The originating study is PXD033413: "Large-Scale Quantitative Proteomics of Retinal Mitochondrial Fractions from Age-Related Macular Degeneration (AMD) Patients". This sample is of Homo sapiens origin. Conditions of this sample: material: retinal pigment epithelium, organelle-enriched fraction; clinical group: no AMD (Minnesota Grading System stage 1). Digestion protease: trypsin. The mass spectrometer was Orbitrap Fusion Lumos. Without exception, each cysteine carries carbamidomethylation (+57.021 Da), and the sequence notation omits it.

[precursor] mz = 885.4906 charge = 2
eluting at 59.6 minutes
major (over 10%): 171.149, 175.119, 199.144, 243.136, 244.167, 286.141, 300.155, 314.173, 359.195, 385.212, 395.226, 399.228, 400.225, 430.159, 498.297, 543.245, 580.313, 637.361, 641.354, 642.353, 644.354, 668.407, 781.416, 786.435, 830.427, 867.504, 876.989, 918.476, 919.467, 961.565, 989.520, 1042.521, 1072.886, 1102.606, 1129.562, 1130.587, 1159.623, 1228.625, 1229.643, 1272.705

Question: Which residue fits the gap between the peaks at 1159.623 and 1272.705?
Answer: The step is 113.082; leucine or isoleucine (L/I) has residue mass 113.084 and matches it.

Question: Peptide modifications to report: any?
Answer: No, none.

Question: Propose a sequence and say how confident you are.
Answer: VVDAILGLAHHGNGQLR
Probability correct: 99%

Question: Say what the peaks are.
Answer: 171.149 = a(2), 175.119 = y(1), 199.144 = b(2), 286.141 = internal VDA, 314.173 = b(3), 385.212 = b(4), 399.228 = internal VDAI, 498.297 = b(5), 580.313 = y(11)++, 644.354 = y(6), 668.407 = b(7), 781.416 = y(7), 786.435 = y(15)++, 876.989 = precursor-NH3++, 918.476 = y(8), 989.520 = y(9), 1102.606 = y(10), 1159.623 = y(11), 1272.705 = y(12)
Probably co-isolated: DGGEALVSPDGTVTEAPR (2+), giving 430.159 = b(5), 543.245 = b(6), 1042.521 = y(10), 1129.562 = y(11), 1228.625 = y(12)